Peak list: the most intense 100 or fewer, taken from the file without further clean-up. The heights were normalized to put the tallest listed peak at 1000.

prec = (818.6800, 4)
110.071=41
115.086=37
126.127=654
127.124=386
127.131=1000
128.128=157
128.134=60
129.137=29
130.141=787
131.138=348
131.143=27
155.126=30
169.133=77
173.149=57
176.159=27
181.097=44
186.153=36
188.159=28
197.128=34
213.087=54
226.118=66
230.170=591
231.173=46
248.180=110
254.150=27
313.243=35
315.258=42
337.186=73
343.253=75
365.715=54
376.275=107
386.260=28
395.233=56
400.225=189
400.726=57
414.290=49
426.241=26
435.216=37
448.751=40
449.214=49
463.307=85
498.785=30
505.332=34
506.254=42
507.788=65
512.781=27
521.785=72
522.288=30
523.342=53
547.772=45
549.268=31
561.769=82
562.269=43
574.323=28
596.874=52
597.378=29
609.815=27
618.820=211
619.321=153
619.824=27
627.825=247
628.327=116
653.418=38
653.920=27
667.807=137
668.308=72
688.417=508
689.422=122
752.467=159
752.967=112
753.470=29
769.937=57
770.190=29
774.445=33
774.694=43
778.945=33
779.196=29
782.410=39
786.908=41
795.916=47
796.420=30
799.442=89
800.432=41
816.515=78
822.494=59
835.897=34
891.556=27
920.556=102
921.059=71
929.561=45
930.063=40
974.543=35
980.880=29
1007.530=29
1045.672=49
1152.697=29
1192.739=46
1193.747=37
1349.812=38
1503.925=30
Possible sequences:
- (+229.16)-IAC(+57.02)RS(+79.97)PQPDPVGT(+79.97)PTIFK(+229.16)PQSK(+229.16) - 99%
Mods: a TMT 6/10/11-plex tag on the N-terminus, carbamidomethylation on C3, phosphorylation on S5, phosphorylation on T13, a TMT 6/10/11-plex tag on K18 and a TMT 6/10/11-plex tag on K22
Theoretical neutral mass: 3270.6846 Da
Mass error: +1.9 ppm
Intensity explained: 79%
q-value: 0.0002
Source protein: Proliferation marker protein Ki-67 (MKI67, P46013)
Position in protein: 2219-2240
Precursor neutral mass: 3270.691 Da
Order not fixed by the main ion series: P6-Q7, P8-D9, P10-T13, P14-T15, P19-Q20
Fragment assignments: 126.127 reporter | 127.124 reporter | 127.131 reporter | 128.128 reporter | 128.134 reporter | 129.137 reporter | 130.141 reporter | 131.138 reporter | 131.143 reporter | 169.133 internal-PV-CO | 197.128 internal-PV | 213.087 internal-PD | 226.118 internal-PQ | 230.170 tag ion | 231.173 tag ion iso1 | 254.150 internal-PVG | 315.258 a1 | 343.253 b1 | 365.715 b4 2+ | 376.275 y1 | 400.225 b5-H3PO4 2+ | 400.726 b5-H3PO4 2+ iso1 | 414.290 b2 | 448.751 b6-H3PO4 2+ | 449.214 b5 2+ | 463.307 y2 | 505.332 internal-FK(+229.16) | 512.781 b7-H3PO4 2+ | 523.342 y5 2+ | 561.769 b7 2+ | 562.269 b7 2+ iso1 | 574.323 b3 | 596.874 y6 2+ | 597.378 y6 2+ iso1 | 618.820 b9-H3PO4 2+ | 619.321 b9-H3PO4 2+ iso1 | 619.824 b9-H3PO4 2+ iso2 | 653.418 y7 2+ | 653.920 y7 2+ iso1 | 667.807 b9 2+ | 668.308 b9 2+ iso1 | 688.417 y4 | 689.422 y4 iso1 | 752.467 y9 2+ | 752.967 y9 2+ iso1 | 753.470 y9 2+ iso2 | 799.442 b5-H3PO4 | 816.515 internal-PTIFK(+229.16) | 822.494 y11-H3PO4 2+ | 835.897 b13-H3PO4 2+ | 920.556 y13-H3PO4 2+ | 921.059 y13-H3PO4 2+ iso1 | 1045.672 y5 | 1192.739 y6 | 1193.747 y6 iso1 | 1503.925 y9

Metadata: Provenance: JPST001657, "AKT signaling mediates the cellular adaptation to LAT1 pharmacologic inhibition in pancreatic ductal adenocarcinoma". The origin of the sample is Homo sapiens. Proteins were proteolysed with trypsin. The spectra were recorded on Q Exactive.